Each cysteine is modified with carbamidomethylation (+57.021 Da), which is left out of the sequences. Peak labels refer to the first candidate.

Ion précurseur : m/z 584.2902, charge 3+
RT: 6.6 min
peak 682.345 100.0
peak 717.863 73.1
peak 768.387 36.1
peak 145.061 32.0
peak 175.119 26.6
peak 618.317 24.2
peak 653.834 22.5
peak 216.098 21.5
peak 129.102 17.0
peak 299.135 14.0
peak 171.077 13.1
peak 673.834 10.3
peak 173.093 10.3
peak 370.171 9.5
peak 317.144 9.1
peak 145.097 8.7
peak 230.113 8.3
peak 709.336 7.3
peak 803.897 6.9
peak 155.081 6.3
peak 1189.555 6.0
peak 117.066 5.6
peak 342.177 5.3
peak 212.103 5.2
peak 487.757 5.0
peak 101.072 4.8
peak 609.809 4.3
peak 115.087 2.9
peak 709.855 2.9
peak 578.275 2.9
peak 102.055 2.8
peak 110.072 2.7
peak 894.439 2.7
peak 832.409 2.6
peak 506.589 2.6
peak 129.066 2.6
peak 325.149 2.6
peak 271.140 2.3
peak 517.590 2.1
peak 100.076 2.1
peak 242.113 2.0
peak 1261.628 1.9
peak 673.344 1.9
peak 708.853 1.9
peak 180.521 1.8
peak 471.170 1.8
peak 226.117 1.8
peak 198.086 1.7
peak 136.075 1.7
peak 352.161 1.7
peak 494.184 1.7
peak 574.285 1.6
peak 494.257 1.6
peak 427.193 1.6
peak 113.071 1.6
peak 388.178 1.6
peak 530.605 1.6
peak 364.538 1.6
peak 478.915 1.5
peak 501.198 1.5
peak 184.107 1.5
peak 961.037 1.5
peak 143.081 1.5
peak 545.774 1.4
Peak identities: 175.119 [y(1)] | 709.336 [y(6)] | 894.439 [y(8)] | 618.317 [y(12)++] | 653.834 [y(13)++] | 682.345 [y(14)++] | 717.863 [y(15)++] | 768.387 [y(16)++] | 803.897 [y(17)++] | 832.409 [y(18)++] | 145.061 [b(2)] | 216.098 [b(3)] | 317.144 [b(4)] | 388.178 [b(5)] | 545.774 [y(10)-NH3++] | 574.285 [y(11)-NH3++] | 609.809 [y(12)-NH3++] | 673.344 [y(14)-H2O++] | 673.834 [y(14)-NH3++] | 708.853 [y(15)-H2O++] | 198.086 [b(3)-H2O] | 299.135 [b(4)-H2O] | 370.171 [b(5)-H2O] | 427.193 [b(6)-H2O] | 117.066 [a(2)] | 115.087 [internal AA-CO] | 129.066 [internal GA] | 143.081 [internal AA] | 145.097 [internal AT-CO] | 155.081 [internal AT-H2O] | 173.093 [internal AT] | 212.103 [internal GAT-H2O] | 230.113 [internal GAT] | 271.140 [internal AGAA] | 101.072 [immonium Q] | 136.075 [immonium Y]
Top hit: SGATAGAAGGRGKGAYQDR, probability 99%
PTMs: none; Share of listed intensity explained: 84%; Cleavages seen: 10 of 18; Protein's organism: Homo sapiens; Residues whose order the peaks leave open: A8-R11, G12-K13, G14-D18

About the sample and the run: Sample: Homo sapiens. Recorded for this sample: material: ejaculated spermatozoa. Digestion of the proteins employed trypsin. Which fragmentation method? HCD.